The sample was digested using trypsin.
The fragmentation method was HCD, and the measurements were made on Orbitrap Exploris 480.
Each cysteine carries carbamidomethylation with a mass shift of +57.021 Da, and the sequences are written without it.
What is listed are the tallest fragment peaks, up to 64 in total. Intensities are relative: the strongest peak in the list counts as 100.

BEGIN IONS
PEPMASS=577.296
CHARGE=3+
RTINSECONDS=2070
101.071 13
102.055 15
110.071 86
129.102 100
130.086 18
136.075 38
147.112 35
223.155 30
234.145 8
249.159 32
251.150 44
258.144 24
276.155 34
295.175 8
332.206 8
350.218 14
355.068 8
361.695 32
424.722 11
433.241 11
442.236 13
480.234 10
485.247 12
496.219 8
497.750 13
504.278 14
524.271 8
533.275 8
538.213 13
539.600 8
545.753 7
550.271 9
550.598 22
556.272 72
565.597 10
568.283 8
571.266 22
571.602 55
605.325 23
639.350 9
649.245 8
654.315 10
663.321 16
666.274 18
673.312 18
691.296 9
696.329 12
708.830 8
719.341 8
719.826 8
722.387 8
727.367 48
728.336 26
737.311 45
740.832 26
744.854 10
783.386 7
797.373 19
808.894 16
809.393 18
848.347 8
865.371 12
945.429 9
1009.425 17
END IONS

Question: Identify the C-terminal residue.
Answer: It is lysine (K).

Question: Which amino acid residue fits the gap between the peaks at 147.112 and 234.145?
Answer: That is a gap of 87.033, so it matches serine (S) (residue mass 87.032).

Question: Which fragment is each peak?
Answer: y1-H2O (129.10) | y13++ (727.37) | immonium Y (136.08) | y1 (147.11) | a2 (249.16) | b5 (605.33) | y14++ isotope (809.39) | y1-NH3 (130.09) | y14++ (808.89) | y12++ (663.32) | immonium E (102.06) | y5 (504.28) | immonium Q (101.07) | y13+++ (485.25) | y4 (433.24) | b7++ (424.72) | y12-H2O++ (654.32) | y14+++ (539.60) | y2 (234.15) | b14-H2O++ (783.39)

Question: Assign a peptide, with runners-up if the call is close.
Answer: {"LYKEAKDNYTAAQSK": "very high"}
Apparently also in the isolation window: HLVKEDGSQAQM(ox)DEK (3+, m/z 577.60): b2 (251.15) | y2 (276.16) | b3 (350.22) | y4 (538.21) | y5 (666.27) | b6 (722.39) | y6 (737.31) | y7 (865.37) | y9 (1009.43)